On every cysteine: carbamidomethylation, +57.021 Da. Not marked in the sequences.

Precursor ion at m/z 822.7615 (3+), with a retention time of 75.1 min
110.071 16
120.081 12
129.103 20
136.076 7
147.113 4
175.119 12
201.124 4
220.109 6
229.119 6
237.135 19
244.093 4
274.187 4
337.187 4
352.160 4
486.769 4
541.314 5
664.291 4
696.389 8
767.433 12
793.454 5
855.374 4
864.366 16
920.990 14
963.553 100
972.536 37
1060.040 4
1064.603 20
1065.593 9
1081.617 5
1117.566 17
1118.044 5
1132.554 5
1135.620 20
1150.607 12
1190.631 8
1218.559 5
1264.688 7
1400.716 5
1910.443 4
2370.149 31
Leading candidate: NEKYEAEPLGSLATPVAWVHVR
ID confidence: almost certain
Next best: nothing close
Formula: C112H172N30O33; Monoisotopic mass: 2465.2703 Da; Precursor error: -3.1 ppm; Bonds covered: 11 of 21; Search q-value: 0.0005; Protein match: GH13165p (Rsph4a, Q9W1D3); Protein positions: 481-502; Taxon: Drosophila melanogaster; Measured neutral mass: 2465.263 Da; Order not fixed by the main ion series: N1-E2, K3-E5, A6-E7, P8-S11, P15-V16, W18-H20
What each peak is: y1 175.119, y2 274.187, y5 696.389, y6 767.433, y8 963.553, y9 1064.603, y10 1135.620, b2 244.093, b5 664.291, b7 864.366, b11 1218.559, y15-NH3²⁺ 793.454, internal SL 201.124, internal VH 237.135, Imm-H 110.071, Imm-Y 136.076

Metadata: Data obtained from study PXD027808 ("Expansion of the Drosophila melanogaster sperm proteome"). Organism of origin: Drosophila melanogaster. Sample details: strain: w1118; material: sperm from seminal vesicles; time: 7 days old; medium: cornmeal medium. The enzyme used for digestion was trypsin. Acquisition was done on Q Exactive.